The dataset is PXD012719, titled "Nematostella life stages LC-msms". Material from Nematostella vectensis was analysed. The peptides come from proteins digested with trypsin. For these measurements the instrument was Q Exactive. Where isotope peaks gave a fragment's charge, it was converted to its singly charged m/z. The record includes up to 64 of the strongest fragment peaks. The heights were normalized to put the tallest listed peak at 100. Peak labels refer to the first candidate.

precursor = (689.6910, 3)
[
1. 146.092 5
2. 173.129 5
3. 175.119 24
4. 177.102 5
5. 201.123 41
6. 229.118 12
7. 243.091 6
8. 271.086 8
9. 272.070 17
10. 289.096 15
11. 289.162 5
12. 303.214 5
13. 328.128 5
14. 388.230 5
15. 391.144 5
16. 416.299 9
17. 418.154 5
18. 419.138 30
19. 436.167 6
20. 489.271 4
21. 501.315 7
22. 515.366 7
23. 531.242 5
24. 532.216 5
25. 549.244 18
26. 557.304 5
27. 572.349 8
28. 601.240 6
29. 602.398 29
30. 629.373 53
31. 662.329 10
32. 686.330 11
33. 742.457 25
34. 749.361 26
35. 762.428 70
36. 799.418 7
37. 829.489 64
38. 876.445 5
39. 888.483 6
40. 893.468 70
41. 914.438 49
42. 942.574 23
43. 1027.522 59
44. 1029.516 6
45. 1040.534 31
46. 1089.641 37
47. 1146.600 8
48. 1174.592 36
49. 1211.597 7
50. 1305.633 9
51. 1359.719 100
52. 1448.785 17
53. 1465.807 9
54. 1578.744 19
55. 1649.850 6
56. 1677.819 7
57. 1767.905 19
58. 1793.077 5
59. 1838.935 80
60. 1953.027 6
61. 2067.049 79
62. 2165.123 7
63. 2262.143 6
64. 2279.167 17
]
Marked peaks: 175.119 y1; 303.214 y2; 416.299 y3; 515.366 y4; 602.398 y5; 762.428 y6; 893.468 y7; 1040.534 y8; 1767.905 y14; 1838.935 y15; 229.118 b2; 557.304 b5; 914.438 b8; 1027.522 b9; 1174.592 b10; 1305.633 b11; 876.445 y7-NH3; 201.123 a2; 1146.600 a10; 2067.049 parent
Best match: DLATRPMELFMC[Carbamidomethyl]SVLKR
Match probability: 99%
Molecular formula: C89H151N25O25S3
Theoretical neutral mass: 2066.0475 Da
Precursor mass error: +1.8 ppm
Share of listed intensity explained: 50%
Backbone bonds with an ion: 12 of 16
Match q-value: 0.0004
Protein's organism: Nematostella vectensis